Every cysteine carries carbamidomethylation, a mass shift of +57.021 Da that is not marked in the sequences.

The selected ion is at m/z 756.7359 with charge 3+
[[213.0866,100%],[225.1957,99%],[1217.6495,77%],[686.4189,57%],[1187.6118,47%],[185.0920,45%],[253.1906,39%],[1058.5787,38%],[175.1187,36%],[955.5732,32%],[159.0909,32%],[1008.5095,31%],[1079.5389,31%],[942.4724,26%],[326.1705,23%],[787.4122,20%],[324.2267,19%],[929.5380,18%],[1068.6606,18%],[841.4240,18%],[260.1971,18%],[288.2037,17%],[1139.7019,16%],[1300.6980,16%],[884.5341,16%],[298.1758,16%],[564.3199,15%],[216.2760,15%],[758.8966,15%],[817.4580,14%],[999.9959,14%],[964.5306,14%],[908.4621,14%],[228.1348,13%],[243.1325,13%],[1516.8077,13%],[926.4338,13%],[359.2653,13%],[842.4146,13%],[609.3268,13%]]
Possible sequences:
1. [Delta:H(2)C(2)]-IIAEGANGPTTPEADKIFLER: 35%
Ions assigned: {"y_1": 175.1187, "y_4": 564.3199, "y_10": 1217.6495, "y_10^2": 609.3268, "y_13": 1516.8077, "y_13^2": 758.8966, "y_14^2": 787.4122, "y_17^2": 908.4621, "y_19^2": 1008.5095, "b_2": 253.1906, "b_3": 324.2267, "y_11-18": 1300.6980, "y_19-17^2": 999.9959, "a_2": 225.1957}

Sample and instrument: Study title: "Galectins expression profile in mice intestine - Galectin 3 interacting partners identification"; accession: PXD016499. Origin (species): Mus musculus. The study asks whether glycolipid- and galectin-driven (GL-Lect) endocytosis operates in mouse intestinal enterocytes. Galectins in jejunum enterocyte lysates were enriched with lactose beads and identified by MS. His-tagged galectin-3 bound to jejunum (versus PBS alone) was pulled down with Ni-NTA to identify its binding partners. Conditions of this sample: strain: C57BL/6; material: jejunum enterocytes. Enzyme: trypsin. These are HCD spectra.